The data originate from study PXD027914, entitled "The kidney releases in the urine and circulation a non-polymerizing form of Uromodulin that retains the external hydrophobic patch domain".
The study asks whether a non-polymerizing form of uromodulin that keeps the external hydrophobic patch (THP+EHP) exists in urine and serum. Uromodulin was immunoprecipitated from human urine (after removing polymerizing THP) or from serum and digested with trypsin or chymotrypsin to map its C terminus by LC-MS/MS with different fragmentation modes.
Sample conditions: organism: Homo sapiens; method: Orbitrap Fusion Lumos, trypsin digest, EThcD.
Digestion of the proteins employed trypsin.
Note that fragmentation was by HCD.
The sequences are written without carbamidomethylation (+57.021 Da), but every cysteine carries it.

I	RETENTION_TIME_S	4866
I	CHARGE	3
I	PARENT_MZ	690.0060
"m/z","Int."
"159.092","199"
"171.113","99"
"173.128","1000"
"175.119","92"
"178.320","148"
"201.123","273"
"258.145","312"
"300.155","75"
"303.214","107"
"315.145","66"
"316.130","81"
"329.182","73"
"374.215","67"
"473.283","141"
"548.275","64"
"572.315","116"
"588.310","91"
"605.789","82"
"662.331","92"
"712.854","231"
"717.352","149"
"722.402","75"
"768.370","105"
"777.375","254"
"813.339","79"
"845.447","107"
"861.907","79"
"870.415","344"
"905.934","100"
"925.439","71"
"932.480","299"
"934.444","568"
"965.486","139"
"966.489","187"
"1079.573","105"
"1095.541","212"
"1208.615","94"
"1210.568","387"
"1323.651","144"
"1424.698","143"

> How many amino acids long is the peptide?
Residue count: 18.

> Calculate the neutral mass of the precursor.
Neutral mass = 3 × (m/z − 1.00728) = 2066.996 Da.

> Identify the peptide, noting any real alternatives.
SLGAWETIDYSKEDVAQR
Certainty: 99%
Alternative assignments: none in contention

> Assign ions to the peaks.
159.09  imm. W
171.11  int(LG)
173.13  a2
175.12  y1
201.12  b2
258.15  b3
315.15  int(GAW)
316.13  int(WE)
329.18  b4
374.22  y3
473.28  y4
548.28  y9²⁺
588.31  y5
605.79  y10²⁺
662.33  y11²⁺
712.85  y12²⁺
717.35  y6
768.37  y13-H2O²⁺
777.38  y13²⁺
845.45  y7
861.91  y14-NH3²⁺
870.42  y14²⁺
905.93  y15²⁺
925.44  y16-H2O²⁺
932.48  y8
934.44  y16²⁺
1095.54  y9
1210.57  y10
1323.65  y11
1424.70  y12

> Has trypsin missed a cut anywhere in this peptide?
n = 1; after K12.